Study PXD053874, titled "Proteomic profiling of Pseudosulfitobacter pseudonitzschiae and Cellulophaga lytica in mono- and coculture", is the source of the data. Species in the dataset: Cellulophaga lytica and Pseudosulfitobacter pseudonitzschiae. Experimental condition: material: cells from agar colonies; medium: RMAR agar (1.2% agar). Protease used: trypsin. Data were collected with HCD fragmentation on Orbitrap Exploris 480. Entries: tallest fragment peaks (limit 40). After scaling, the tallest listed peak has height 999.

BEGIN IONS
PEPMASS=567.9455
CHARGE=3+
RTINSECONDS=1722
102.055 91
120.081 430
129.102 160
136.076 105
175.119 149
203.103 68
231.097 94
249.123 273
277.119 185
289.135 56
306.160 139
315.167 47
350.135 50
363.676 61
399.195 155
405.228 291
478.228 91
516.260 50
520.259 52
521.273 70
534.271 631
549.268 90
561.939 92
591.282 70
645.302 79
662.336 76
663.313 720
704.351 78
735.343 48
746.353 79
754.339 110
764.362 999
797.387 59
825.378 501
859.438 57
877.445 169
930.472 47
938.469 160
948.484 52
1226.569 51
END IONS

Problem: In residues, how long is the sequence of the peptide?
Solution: It contains 14 residues.

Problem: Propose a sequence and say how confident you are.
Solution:
1. FEAKDYALTEEVMR - 0.99

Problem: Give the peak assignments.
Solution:
175.119: y1
306.160: y2
405.228: y3
534.271: y4
663.313: y5
764.362: y6
877.445: y7
948.484: y8
1226.569: y10
277.119: b2
591.282: b5
754.339: b6
825.378: b7
938.469: b8
520.259: b9²⁺
289.135: y2-NH3
516.260: y4-H2O
645.302: y5-H2O
746.353: y6-H2O
859.438: y7-H2O
930.472: y8-H2O
704.351: y12-H2O²⁺
249.123: a2
797.387: a7
561.939: precursor-H2O³⁺
203.103: int(TE-CO)
231.097: int(TE)
315.167: int(AKD)
350.135: int(DYA)
478.228: int(AKDY)
102.055: E immonium
120.081: F immonium
136.076: Y immonium